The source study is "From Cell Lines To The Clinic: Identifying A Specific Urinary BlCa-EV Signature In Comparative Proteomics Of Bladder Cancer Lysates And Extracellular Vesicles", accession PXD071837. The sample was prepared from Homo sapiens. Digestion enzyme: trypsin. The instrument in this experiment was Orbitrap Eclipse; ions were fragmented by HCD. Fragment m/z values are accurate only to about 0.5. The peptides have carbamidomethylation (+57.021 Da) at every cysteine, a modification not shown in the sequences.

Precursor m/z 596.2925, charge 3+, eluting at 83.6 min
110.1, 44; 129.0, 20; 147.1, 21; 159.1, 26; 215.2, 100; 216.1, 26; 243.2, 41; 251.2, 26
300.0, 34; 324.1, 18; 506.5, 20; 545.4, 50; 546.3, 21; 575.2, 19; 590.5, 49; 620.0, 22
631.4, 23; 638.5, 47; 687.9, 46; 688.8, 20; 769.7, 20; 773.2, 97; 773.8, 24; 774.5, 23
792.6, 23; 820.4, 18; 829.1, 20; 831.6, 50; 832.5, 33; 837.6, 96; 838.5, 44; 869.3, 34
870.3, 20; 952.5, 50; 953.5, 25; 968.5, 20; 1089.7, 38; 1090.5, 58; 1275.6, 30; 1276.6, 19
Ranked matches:
1) IEGIVWHCSDGCLIK, probability 99%
Mods: only the fixed ones; Theoretical neutral mass: 1785.8542 Da; Explained intensity: 61%; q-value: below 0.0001; Observed mass: 1785.856 Da
Annotation: 147.1 = y1, 590.5 = y5, 792.6 = y7, 952.5 = y8, 1089.7 = y9, 545.4 = y9++, 1275.6 = y10, 638.5 = y10++, 687.9 = y11++, 773.2 = y13++, 837.6 = y14++, 243.2 = b2, 300.0 = b3, 774.5 = y7-H2O, 215.2 = a2, 110.1 = H immonium, 159.1 = W immonium, 953.5 = y8 13C, 1276.6 = y10 13C